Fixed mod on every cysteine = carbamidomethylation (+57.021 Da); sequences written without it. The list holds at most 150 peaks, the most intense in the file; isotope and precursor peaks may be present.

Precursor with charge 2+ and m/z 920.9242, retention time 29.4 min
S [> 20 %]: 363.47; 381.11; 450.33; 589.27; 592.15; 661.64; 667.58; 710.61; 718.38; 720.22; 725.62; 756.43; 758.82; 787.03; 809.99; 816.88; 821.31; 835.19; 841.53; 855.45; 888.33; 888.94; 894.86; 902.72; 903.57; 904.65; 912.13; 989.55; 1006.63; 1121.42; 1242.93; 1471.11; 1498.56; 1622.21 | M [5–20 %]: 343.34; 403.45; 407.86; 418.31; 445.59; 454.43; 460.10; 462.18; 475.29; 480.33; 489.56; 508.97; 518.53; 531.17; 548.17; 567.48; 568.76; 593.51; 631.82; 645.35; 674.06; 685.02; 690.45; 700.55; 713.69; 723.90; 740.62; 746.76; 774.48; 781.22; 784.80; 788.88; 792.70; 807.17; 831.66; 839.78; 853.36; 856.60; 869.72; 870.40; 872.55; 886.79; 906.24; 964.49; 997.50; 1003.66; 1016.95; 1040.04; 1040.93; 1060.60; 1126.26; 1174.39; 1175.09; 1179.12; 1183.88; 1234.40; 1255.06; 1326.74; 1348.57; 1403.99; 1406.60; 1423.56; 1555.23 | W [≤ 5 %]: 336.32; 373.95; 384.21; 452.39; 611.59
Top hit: HVVGDVIDPAGNPDADSY - secure
Mods: none
Molecular formula: C79H117N21O30
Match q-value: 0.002
Protein: Capsid protein (CLNEO_07230, A0A136WGA8)
Protein positions: 245-262
Protein's organism: Anaerotignum neopropionicum
Observed mass: 1839.834 Da
Cleavage: one end was not made by the enzyme
Order not shown by the fragments: H1-V3, G4-V6, P9-A10, P13-A15, S17-Y18
Fragment ions: 336.32: b3; 384.21: y3; 480.33: a5; 589.27: b6-H2O; 720.22: b7; 781.22: y7; 787.03: b16^2+; 821.31: y8-NH3; 835.19: b8; 912.13: prec-H2O^2+; 1003.66: b10; 1006.63: y10; 1060.60: b11; 1121.42: y11; 1174.39: b12; 1234.40: y12

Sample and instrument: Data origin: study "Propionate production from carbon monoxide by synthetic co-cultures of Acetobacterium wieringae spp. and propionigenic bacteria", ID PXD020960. The study's record names Acetobacterium wieringae and Anaerotignum neopropionicum DSM 3847. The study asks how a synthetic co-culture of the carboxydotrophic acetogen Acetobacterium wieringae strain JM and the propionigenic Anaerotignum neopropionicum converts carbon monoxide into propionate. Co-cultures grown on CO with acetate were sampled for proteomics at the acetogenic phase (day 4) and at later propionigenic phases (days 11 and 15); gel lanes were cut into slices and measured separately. Recorded for this sample: strain: Acetobacterium wieringae strain JM + Anaerotignum neopropionicum DSM 3847; material: cell pellet; treatment: carbon monoxide with 20 mM acetate; medium: basal medium with 1 mM formate, 0.1 g/L yeast extract, 20 mM acetate, CO/N2/CO2 (50:30:20) headspace; time: day 15; extract: SDS lysate, in-gel trypsin digest; fraction: gel slice 3. Protease: trypsin. Acquisition: CID on LTQ Orbitrap. Fragment masses are of low resolution, good to about 0.5 m/z.